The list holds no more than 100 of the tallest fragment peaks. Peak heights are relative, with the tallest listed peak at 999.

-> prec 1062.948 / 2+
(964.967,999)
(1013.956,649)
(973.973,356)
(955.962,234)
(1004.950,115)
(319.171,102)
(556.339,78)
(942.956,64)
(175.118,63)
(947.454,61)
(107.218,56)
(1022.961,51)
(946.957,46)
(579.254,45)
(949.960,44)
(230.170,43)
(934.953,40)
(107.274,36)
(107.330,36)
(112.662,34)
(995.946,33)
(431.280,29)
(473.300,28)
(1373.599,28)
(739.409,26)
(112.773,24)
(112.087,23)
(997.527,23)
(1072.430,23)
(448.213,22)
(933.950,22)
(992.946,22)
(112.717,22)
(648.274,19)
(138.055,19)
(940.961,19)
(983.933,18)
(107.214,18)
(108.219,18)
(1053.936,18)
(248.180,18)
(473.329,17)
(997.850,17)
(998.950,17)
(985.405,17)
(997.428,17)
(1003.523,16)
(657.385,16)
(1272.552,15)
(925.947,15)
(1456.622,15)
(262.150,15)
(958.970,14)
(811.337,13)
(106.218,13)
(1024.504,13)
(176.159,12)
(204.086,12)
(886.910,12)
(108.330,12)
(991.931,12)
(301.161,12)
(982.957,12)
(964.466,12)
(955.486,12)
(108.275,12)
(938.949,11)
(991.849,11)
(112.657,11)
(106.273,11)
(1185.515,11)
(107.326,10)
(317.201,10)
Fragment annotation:
175.118  y1
262.150  y2
319.171  y3
448.213  y4
579.254  y5
317.201  b1
473.300  b2
955.486  b6
301.161  y3-H2O
648.274  y6-H3PO4
811.337  y7-H3PO4
985.405  y9-H3PO4
1072.430  y10-H3PO4
1185.515  y11-H3PO4
1272.552  y12-H3PO4
1373.599  y13-H3PO4
556.339  b3-H3PO4
657.385  b4-H3PO4
1024.504  b7-H2O
1013.956  prec-H3PO4 2+
1053.936  prec-H2O 2+
112.087  imm R-NH3
230.170  cleaved tag
Match: (tmt)-SRT(ph)TSLSSSYS(ph)MEGSR (strong)
Chemical formula: C76[13C]4H136N23[15N]O37P2S | Organism: Danio rerio | Observed mass: 2123.881 Da

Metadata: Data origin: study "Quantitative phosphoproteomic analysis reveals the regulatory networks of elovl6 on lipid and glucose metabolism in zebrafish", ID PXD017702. Sample: Danio rerio. Recorded for this sample: material: liver; extract: IMAC phosphopeptide enrichment; tmt mix: wild type and elovl6 knockout livers. The peptides come from proteins digested with trypsin. The spectra come from Q Exactive Plus, and fragmentation was by HCD.